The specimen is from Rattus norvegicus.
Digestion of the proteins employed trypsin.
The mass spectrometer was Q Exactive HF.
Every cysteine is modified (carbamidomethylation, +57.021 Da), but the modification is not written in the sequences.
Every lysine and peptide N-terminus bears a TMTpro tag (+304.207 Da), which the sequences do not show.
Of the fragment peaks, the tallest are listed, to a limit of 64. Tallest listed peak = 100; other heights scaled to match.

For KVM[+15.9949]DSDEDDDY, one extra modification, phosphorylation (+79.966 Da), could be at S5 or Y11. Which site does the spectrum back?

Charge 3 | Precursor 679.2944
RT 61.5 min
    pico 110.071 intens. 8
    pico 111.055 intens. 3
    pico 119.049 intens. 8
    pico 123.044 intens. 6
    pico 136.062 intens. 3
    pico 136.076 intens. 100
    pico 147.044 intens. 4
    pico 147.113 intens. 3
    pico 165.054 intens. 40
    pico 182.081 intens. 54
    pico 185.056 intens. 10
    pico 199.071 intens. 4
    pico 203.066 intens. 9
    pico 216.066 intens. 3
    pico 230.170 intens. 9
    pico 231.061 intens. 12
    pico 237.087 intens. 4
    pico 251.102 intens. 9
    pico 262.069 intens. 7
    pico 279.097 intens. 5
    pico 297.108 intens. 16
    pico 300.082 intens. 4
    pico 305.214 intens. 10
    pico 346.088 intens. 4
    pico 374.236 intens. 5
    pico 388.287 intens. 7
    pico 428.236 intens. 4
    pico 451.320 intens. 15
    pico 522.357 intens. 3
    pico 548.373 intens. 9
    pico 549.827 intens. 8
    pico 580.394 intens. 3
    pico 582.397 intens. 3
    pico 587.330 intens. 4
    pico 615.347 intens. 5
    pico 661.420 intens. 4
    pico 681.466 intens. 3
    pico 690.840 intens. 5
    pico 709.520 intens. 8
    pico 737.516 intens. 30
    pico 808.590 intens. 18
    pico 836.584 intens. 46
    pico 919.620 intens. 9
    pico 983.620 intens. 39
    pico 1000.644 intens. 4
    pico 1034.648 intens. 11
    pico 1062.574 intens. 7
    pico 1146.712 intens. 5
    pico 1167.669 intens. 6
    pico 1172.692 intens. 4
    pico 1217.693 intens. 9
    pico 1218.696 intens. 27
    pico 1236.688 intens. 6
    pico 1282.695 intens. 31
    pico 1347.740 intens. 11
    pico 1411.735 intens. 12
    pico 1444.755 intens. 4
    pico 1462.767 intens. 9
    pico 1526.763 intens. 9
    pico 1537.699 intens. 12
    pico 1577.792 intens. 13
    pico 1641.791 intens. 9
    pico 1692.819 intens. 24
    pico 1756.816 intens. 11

The signal assigned to y1 at 182.081, y2 at 297.108 and b6(2+) at 690.840 is compatible with S5 and not with Y11. The site is S5, that is, KVM[+15.9949]DS[+79.9663]DEDDDY.

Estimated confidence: almost certain
Peak annotations:
136.076: imm. Y
182.081: y1
203.066: internal-DD-CO
231.061: internal-DD
279.097: y2-H2O
297.108: y2
305.214: tag ion
346.088: internal-DDD
549.827: b4(2+)
690.840: b6(2+)
709.520: a1
737.516: b1
808.590: a2
836.584: b2
919.620: b3-CH4SO
983.620: b3
1034.648: b4-CH4SO
1167.669: b5-H3PO4
1282.695: b6-H3PO4
1411.735: b7-H3PO4
1526.763: b8-H3PO4
1641.791: b9-H3PO4
1756.816: b10-H3PO4